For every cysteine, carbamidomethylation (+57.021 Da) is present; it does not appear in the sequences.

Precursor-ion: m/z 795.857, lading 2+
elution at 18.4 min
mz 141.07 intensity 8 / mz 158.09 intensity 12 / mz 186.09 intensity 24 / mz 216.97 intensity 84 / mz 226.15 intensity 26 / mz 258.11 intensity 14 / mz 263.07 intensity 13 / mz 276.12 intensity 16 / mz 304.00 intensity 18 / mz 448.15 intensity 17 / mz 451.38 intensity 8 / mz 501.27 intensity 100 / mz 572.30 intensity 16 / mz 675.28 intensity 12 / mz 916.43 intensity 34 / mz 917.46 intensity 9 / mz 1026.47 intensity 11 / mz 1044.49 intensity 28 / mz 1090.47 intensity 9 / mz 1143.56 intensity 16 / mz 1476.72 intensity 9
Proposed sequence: NADM(+15.99)VQSQEAPKQE, very strong
PTMs: oxidation on M4
Molecular formula: C63H103N19O27S
Matched intensity: 70%
Taxon: Bos taurus
Measured neutral mass: 1589.699 Da
Peak identities:
* 158.09 = a2
* 186.09 = b2
* 226.15 = int PK
* 258.11 = y2-H2O
* 263.07 = int DM(+15.99)
* 276.12 = y2
* 448.15 = b4
* 501.27 = y4
* 572.30 = y5
* 675.28 = b6
* 916.43 = y8
* 1026.47 = y9-H2O
* 1044.49 = y9
* 1143.56 = y10

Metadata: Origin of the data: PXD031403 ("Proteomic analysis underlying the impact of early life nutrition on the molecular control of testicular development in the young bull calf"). Source organism: Bos taurus. The sample: material: testes parenchyma. The peptides come from proteins digested with trypsin. How were the spectra acquired? On Q Exactive, using HCD.